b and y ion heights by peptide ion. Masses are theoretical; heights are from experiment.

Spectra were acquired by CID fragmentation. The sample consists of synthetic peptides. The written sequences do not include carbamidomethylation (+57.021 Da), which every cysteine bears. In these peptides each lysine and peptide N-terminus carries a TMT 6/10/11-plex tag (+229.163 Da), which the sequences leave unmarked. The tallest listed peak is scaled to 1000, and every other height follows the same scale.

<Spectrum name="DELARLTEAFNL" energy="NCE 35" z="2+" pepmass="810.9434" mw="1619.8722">
<mz>345.197 464.250 474.240 514.801 517.785 574.327 579.322 587.324 593.293 614.840 638.848 658.361 688.375 745.396 814.462 927.546 963.526 1028.594 1034.563 1147.647 1157.636 1228.673 1276.690 1375.742</mz>
<intensity>82 14 82 27 14 27 301 82 27 205 27 260 411 1000 14 27 27 27 55 110 41 55 110 68</intensity>
<ion>"b1" "y4" "b2" "b7(2+)" "y9(2+)" "y10(2+)" "b8(2+)" "b3" "y5" "b9(2+)" "y11(2+)" "b4" "b10(2+)" "b11(2+)" "b5" "b6" "y8" "b7" "y9" "y10" "b8" "b9" "y11" "b10"</ion>
</Spectrum>

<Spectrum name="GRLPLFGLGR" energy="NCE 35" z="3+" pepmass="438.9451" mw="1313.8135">
<mz>173.116 175.119 222.150 232.140 275.161 278.692 287.192 327.218 331.703 345.224 380.229 383.760 402.246 443.293 457.295 485.805 514.822 542.347 549.314 556.377 570.858 662.398 759.451 872.535 970.604</mz>
<intensity>34 328 535 69 52 86 52 69 17 103 121 138 655 69 155 500 86 689 1000 121 793 138 310 52 34</intensity>
<ion>"y3(2+)" "y1" "b2(2+)" "y2" "y5(2+)" "b3(2+)" "b1" "b4(2+)" "y6(2+)" "y3" "y7(2+)" "b5(2+)" "y4" "b2" "b6(2+)" "b7(2+)" "y9(2+)" "b8(2+)" "y5" "b3" "b9(2+)" "y6" "y7" "y8" "b7"</ion>
</Spectrum>

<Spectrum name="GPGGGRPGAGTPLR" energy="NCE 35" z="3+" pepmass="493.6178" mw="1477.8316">
<mz>175.119 287.192 288.203 356.209 384.244 385.256 404.735 433.246 441.266 462.772 468.764 497.275 498.287 519.794 543.325 547.799 555.309 596.325 596.831 614.362 652.867 671.383 711.410 768.436 1094.590</mz>
<intensity>150 130 30 990 20 190 10 30 140 30 50 90 150 10 190 820 230 120 450 110 960 220 20 1000 10</intensity>
<ion>"y1" "b1" "y2" "b6(2+)" "b2" "y3" "b7(2+)" "b8(2+)" "b3" "y9(2+)" "b9(2+)" "b10(2+)" "b4" "y11(2+)" "y5" "b11(2+)" "b5" "b12(2+)" "y13(2+)" "y6" "b13(2+)" "y7" "b6" "y8" "b11"</ion>
</Spectrum>

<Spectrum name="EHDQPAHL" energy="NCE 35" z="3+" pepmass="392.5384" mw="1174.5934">
<mz>132.102 219.129 248.639 269.161 306.153 340.672 359.213 370.182 409.201 418.709 437.251 454.227 496.272 522.757 565.309 611.299 680.336 739.357 907.447</mz>
<intensity>50 30 220 90 440 60 110 1000 20 110 450 280 230 690 30 200 50 50 50</intensity>
<ion>"y1" "y4(2+)" "b2(2+)" "y2" "b3(2+)" "y6(2+)" "b1" "b4(2+)" "y7(2+)" "b5(2+)" "y4" "b6(2+)" "b2" "b7(2+)" "y5" "b3" "y6" "b4" "b6"</ion>
</Spectrum>

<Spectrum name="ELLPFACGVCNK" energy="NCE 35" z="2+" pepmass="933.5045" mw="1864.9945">
<mz>359.213 376.276 472.297 490.319 585.381 641.318 650.349 682.434 697.860 749.418 806.439 829.502 900.539 966.470 1037.507 1060.570 1117.591 1184.575 1216.660 1281.628 1376.690 1394.712 1490.733 1507.796</mz>
<intensity>150 20 290 20 440 30 80 10 10 10 80 60 90 120 100 30 10 40 40 1000 20 100 20 60</intensity>
<ion>"b1" "y1" "b2" "y2" "b3" "y9(2+)" "y3" "b4" "y10(2+)" "y4" "y5" "b5" "b6" "y6" "y7" "b7" "b8" "y8" "b9" "y9" "b10" "y10" "b11" "y11"</ion>
</Spectrum>

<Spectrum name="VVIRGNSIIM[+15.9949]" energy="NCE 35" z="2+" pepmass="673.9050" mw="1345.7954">
<mz>279.137 329.239 428.307 434.782 478.298 534.840 541.391 591.382 593.296 650.318 697.492 754.514 806.419 868.557 919.503 955.589 1018.571 1068.673 1181.757</mz>
<intensity>50 90 60 30 130 430 60 1000 20 20 50 20 30 20 50 40 150 210 100</intensity>
<ion>"y2" "b1" "b2" "b6(2+)" "b7(2+)" "b8(2+)" "b3" "b9(2+)" "y5" "y6" "b4" "b5" "y7" "b6" "y8" "b7" "y9" "b8" "b9"</ion>
</Spectrum>

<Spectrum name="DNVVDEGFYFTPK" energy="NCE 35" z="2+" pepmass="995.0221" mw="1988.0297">
<mz>345.197 376.276 459.240 473.328 558.308 574.376 657.377 721.445 772.404 884.508 901.446 958.468 1031.576 1088.598 1105.536 1217.640 1268.600 1332.667 1415.668 1431.736 1516.716 1530.804 1613.769 1644.847</mz>
<intensity>120 140 120 880 190 220 220 140 1000 180 290 100 60 260 220 570 240 180 250 140 370 40 10 110</intensity>
<ion>"b1" "y1" "b2" "y2" "b3" "y3" "b4" "y4" "b5" "y5" "b6" "b7" "y6" "y7" "b8" "y8" "b9" "y9" "b10" "y10" "b11" "y11" "b12" "y12"</ion>
</Spectrum>

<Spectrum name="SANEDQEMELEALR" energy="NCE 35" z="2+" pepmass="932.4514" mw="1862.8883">
<mz>317.202 359.240 388.239 431.229 488.283 502.282 601.367 617.293 631.325 730.409 746.352 774.354 861.450 874.410 990.492 1003.453 1118.551 1134.494 1233.578 1263.536 1362.621 1376.620 1476.663 1505.663 1547.701 1576.700 1689.784</mz>
<intensity>60 160 60 30 40 200 260 20 200 70 1000 230 240 140 70 300 790 130 230 360 80 80 100 220 130 110 130</intensity>
<ion>"b1" "y3" "b2" "y7(2+)" "y4" "b3" "y5" "y10(2+)" "b4" "y6" "b5" "y13(2+)" "y7" "b6" "y8" "b7" "y9" "b8" "y10" "b9" "y11" "b10" "y12" "b11" "y13" "b12" "b13"</ion>
</Spectrum>

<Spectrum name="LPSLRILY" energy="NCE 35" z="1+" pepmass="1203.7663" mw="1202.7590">
<mz>343.254 440.307 527.339 564.350 640.423 677.434 764.466 796.524 861.519 909.608 1022.692</mz>
<intensity>60 20 100 60 160 90 30 590 420 330 1000</intensity>
<ion>"b1" "b2" "b3" "y4" "b4" "y5" "y6" "b5" "y7" "b6" "b7"</ion>
</Spectrum>

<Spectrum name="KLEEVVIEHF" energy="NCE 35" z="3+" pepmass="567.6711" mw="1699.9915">
<mz>303.145 415.281 432.188 479.802 529.337 545.272 578.871 635.413 644.340 700.512 768.464</mz>
<intensity>60 40 10 60 140 10 430 210 10 1000 30</intensity>
<ion>"y2" "b3(2+)" "y3" "b4(2+)" "b5(2+)" "y4" "b6(2+)" "b7(2+)" "y5" "b2" "b9(2+)"</ion>
</Spectrum>